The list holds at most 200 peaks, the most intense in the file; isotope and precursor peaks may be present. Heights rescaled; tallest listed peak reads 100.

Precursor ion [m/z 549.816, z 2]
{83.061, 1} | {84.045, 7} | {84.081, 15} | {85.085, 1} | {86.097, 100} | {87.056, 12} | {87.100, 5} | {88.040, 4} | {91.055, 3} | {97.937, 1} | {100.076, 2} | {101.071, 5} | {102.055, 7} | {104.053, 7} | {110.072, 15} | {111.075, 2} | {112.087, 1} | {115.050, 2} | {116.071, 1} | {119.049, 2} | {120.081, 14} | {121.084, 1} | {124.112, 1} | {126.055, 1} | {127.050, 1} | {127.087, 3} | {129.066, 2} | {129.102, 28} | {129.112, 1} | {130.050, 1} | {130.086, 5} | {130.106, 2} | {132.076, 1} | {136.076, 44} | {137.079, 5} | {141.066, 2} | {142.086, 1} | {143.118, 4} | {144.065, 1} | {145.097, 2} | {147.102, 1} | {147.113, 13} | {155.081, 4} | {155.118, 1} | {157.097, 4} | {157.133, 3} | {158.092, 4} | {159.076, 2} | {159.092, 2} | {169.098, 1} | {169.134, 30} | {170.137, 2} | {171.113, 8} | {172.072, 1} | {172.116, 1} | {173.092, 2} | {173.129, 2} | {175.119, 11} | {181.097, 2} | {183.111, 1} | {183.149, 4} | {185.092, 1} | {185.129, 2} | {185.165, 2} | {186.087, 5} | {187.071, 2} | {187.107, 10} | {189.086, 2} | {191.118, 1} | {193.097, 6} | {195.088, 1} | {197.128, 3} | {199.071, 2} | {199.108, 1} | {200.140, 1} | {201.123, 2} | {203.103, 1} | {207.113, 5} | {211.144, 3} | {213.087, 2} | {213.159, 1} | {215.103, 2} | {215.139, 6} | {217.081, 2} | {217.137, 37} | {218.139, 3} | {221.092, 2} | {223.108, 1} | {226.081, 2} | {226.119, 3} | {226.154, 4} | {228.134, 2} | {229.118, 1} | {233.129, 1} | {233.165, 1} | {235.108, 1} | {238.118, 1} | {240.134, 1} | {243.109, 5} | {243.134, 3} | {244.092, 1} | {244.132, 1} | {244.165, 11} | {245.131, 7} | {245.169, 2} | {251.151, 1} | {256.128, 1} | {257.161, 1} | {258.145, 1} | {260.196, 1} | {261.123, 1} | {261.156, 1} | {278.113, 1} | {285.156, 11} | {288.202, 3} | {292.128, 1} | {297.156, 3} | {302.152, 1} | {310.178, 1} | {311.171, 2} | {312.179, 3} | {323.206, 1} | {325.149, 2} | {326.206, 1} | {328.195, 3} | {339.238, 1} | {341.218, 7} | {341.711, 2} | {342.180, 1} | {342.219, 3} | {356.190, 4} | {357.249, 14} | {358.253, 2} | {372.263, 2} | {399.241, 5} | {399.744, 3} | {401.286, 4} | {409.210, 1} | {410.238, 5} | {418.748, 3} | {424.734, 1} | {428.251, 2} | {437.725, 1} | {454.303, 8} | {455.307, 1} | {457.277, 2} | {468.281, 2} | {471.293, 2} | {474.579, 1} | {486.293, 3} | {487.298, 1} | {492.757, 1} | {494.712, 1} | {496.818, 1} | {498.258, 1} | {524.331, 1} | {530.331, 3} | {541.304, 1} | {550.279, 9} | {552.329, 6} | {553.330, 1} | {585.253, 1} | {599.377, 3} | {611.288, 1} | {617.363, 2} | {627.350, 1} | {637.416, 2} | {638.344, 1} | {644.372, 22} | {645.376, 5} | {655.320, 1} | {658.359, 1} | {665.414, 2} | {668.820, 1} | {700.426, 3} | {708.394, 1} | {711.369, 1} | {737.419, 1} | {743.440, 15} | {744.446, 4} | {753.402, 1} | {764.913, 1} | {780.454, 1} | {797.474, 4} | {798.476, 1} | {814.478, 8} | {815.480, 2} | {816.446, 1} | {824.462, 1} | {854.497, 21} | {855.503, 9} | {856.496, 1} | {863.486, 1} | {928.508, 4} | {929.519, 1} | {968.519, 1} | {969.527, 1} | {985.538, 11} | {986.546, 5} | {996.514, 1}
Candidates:
1. IMGPTIEPIK | confident
Modifications: none
Formula: C50H87N11O14S
Bond coverage: 9 of 9
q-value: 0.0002
From protein: Neurexin-4 (NEMVEDRAFT_v1g240263, A7RRW5)
Species: Nematostella vectensis
Observed mass: 1097.617 Da
Identified fragments:
immonium E-18 84.045
immonium K-17 84.081
immonium K-17 iso1 85.085
immonium L/I 86.097
immonium L/I iso1 87.100
immonium E 102.055
immonium M 104.053
y1-18 129.102
y1-17 130.086
y1 147.113
a2 217.137
a2 iso1 218.139
internal GPT-18 238.118
b2 245.131
internal GPT 256.128
y2 260.196
b3 302.152
y3-18 339.238
y6-18^2+ 341.711
y3 357.249
y3 iso1 358.253
y7^2+ 399.241
y7^2+ iso1 399.744
y8-18^2+ 418.748
y4-18 468.281
y4 486.293
y4 iso1 487.298
parent-17^2+ 541.304
y5 599.377
y6 700.426
y7-17 780.454
y7 797.474
y7 iso1 798.476
y8 854.497
y8 iso1 855.503
y9-17 968.519
y9-17 iso1 969.527
y9 985.538
y9 iso1 986.546

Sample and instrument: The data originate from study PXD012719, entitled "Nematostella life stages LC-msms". The sample was obtained from Nematostella vectensis. Cleavage enzyme: trypsin. Fragmentation by HCD; spectra measured on Q Exactive.